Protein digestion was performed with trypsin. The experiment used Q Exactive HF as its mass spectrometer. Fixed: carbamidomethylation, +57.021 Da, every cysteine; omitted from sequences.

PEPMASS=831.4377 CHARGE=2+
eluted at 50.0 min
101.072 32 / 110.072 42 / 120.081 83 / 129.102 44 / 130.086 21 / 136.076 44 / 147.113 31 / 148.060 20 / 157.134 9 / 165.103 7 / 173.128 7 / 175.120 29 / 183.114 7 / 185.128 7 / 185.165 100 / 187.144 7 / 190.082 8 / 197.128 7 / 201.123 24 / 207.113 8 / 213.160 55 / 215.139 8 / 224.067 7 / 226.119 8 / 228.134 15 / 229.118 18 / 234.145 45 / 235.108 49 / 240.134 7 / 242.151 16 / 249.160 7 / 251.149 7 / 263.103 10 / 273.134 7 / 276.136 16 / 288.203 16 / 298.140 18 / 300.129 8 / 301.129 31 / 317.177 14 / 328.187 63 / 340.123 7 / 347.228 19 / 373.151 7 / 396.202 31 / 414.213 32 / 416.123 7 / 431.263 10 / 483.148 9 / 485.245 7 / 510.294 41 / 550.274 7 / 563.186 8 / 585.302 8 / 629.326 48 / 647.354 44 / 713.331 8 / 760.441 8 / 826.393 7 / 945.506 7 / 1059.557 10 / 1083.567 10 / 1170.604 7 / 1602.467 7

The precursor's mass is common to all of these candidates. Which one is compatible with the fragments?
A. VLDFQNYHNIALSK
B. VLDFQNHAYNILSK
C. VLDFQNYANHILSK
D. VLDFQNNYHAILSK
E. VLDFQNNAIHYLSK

The answer is E, VLDFQNNAIHYLSK. The b and y ion matches total 7 for A, 7 for B, 7 for C, 7 for D and 10 for E.

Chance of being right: 0.99
Ion assignments: imm. Q (101.072); imm. H (110.072); imm. F (120.081); y1-H2O (129.102); y1-NH3 (130.086); imm. Y (136.076); y1 (147.113); int(AI-CO) (157.134); int(LS-CO) (173.128); int(LS-H2O) (183.114); int(AI) (185.128); a2 (185.165); int(LS) (201.123); b2 (213.160); int(LD) (229.118); y2 (234.145); int(DF-CO) (235.108); int(IH) (251.149); int(DF) (263.103); int(HY-CO) (273.134); int(FQ) (276.136); int(NNA) (300.129); int(HY) (301.129); b3 (328.187); y3 (347.228); int(IHY) (414.213); y4 (510.294); b5-H2O (585.302); y5 (647.354); y6 (760.441); y8 (945.506); y9 (1059.557); y10-NH3 (1170.604)